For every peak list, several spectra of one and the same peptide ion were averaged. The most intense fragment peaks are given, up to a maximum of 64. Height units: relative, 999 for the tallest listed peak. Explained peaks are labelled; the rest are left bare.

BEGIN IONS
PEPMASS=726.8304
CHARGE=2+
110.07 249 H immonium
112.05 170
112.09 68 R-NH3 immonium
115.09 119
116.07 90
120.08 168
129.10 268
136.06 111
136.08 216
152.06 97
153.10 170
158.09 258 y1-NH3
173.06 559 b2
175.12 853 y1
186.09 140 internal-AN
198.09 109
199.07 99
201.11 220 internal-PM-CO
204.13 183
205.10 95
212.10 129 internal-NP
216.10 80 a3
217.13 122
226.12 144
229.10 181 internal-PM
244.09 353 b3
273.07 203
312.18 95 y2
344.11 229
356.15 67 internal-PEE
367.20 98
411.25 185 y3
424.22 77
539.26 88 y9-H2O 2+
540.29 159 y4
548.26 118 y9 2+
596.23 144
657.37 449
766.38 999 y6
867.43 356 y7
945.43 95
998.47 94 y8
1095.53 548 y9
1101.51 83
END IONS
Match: N[+0.9840]GANPMTPEEVHR
Match confidence: 0.99
Not ruled out: none
Backbone bonds with an ion: 10 of 12; Source protein: Cell shape-determining protein MreC (mreC, P16926); Species: Escherichia coli

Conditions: Origin (species): Escherichia coli. The peptide ions were fragmented by HCD.